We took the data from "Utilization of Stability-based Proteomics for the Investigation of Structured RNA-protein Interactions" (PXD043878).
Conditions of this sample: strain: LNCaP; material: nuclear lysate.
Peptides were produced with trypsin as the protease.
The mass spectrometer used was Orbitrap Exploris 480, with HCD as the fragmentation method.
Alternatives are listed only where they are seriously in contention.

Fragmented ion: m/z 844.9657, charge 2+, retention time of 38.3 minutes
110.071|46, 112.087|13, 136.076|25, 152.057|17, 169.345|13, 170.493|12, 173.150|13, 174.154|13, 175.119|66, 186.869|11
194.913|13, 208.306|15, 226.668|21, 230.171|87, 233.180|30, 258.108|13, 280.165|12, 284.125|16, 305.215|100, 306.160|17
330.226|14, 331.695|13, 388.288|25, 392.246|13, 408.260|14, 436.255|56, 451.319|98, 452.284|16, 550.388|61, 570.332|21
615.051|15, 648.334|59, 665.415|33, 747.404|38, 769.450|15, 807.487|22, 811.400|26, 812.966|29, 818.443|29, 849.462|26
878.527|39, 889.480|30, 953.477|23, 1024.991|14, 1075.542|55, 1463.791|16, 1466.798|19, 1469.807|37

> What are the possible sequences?
#1 [+304.2071]-MM[+15.9949]EVAAADVK[+304.2071] | 95%

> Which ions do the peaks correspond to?
ion	m/z
y1	451.32
y2	550.39
y3	665.42
y5	807.49
y6	878.53
b1	436.26
b4	811.40
b6	953.48
b3-64	648.33
b4-64	747.40
b5-64	818.44
b6-64	889.48
b8-64	1075.54
a1	408.26
precursor-64(2+)	812.97
internal AAD	258.11
whole tag	305.22

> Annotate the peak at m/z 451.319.
m/z: 451.319 | Ion: y1 | Description: the last residue (K), charge 1+

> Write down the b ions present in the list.
b1, b4 and b6.

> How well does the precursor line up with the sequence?
The error is +2.0 ppm, given a calculated m/z of 844.9640.

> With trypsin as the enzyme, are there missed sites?
None were missed.